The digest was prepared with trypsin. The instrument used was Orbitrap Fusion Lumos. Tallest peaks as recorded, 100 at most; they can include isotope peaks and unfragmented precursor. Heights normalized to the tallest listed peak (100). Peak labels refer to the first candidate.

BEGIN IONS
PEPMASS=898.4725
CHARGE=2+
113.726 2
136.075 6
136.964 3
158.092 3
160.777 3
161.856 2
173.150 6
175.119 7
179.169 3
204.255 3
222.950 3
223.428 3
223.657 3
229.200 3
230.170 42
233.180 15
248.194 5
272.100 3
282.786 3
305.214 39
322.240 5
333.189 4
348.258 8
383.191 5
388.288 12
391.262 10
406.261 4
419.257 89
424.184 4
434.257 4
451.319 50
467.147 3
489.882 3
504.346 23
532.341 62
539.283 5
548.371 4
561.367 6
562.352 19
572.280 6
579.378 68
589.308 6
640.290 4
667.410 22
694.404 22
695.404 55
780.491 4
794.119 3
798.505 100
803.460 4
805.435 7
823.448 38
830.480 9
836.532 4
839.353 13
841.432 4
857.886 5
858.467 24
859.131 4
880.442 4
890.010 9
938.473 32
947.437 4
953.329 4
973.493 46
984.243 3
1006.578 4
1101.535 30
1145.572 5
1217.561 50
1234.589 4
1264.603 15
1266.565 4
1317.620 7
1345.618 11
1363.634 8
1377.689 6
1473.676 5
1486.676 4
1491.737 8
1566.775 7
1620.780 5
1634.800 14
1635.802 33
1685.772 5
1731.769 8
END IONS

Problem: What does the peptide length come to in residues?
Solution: Residue count: 9.

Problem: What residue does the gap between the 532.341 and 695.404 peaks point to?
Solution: Between the peaks lies a gap of 163.063, matching tyrosine (Y), for which the residue mass is 163.063.

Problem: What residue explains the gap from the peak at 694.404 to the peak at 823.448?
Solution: Taking the difference yields 129.044, in agreement with glutamate (E), residue mass 129.043.

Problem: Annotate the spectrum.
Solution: {"419.26": "b1", "579.38": "y2", "532.34": "b2", "695.40": "b3", "1217.56": "b7", "451.32": "y1", "973.49": "b5", "305.21": "tag ion", "823.45": "y4", "938.47": "y5", "1101.54": "y6", "858.47": "b4", "504.35": "a2", "667.41": "a3", "694.40": "y3", "562.35": "y2-NH3", "1264.60": "y7", "1345.62": "b8", "391.26": "a1", "805.44": "y4-H2O", "1317.62": "a8", "561.37": "y2-H2O", "1377.69": "y8", "136.08": "imm Y", "841.43": "b4-NH3"}

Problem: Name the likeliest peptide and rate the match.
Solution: (tmtpro)-NLYYDEDQK(tmtpro)
Match probability: 0.99